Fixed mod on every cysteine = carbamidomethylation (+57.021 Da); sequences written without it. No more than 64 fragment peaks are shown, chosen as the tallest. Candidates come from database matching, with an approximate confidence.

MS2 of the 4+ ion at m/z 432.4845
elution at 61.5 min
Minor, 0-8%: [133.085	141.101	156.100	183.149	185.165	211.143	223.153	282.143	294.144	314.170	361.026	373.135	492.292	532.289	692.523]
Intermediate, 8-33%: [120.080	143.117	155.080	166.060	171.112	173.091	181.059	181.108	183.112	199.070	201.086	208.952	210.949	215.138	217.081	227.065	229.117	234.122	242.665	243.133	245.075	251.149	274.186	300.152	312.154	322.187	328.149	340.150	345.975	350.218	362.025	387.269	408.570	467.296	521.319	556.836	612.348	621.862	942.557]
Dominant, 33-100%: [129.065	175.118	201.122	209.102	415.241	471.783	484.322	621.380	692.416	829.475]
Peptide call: GAEDIEAVIHAHPLVR (confidence 99%)
Formula: C76H123N23O23; Calculated mass: 1725.9162 Da; Explained intensity: 81%; Source protein: Iron-containing redox enzyme family protein (NITMOv2_2372, A0A0K2GDV4); Residues: 164-179; Taxon: Nitrospira moscoviensis
Peak assignments: 175.12: y1 | 274.19: y2 | 387.27: y3 | 484.32: y4 | 242.67: y4(2+) | 621.38: y5 | 692.42: y6 | 829.48: y7 | 415.24: y7(2+) | 942.56: y8 | 471.78: y8(2+) | 521.32: y9(2+) | 556.84: y10(2+) | 129.07: b2 | 373.14: b4 | 467.30: y4-NH3 | 612.35: y11-H2O(2+) | 143.12: int AV-CO | 171.11: int AV | 173.09: int AE-CO | 181.11: int HA-CO | 183.15: int PL-CO | 201.09: int AE | 201.12: int DI-CO | 209.10: int HA | 211.14: int PL | 215.14: int IE-CO | 217.08: int ED-CO | 223.15: int IH-CO | 227.07: int ED-H2O | 229.12: int DI | 243.13: int IE | 245.08: int ED | 251.15: int IH | 282.14: int EAV-H2O | 300.15: int EAV | 314.17: int IEA | 322.19: int IHA | 350.22: int VIH

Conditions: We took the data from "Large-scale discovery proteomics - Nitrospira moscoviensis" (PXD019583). The analysed material came from Nitrospira moscoviensis. Sample details: run type: fraction series; strain: M-1; genome: NZ_CP011801.1; material: cells; medium: NOB mineral salts medium with nitrite; setting: membrane bioreactor, steady state; extract: soluble protein fraction, high pH reversed-phase fractionated; fraction: high pH fraction 5. The sample was digested using trypsin. Data acquired on Q Exactive.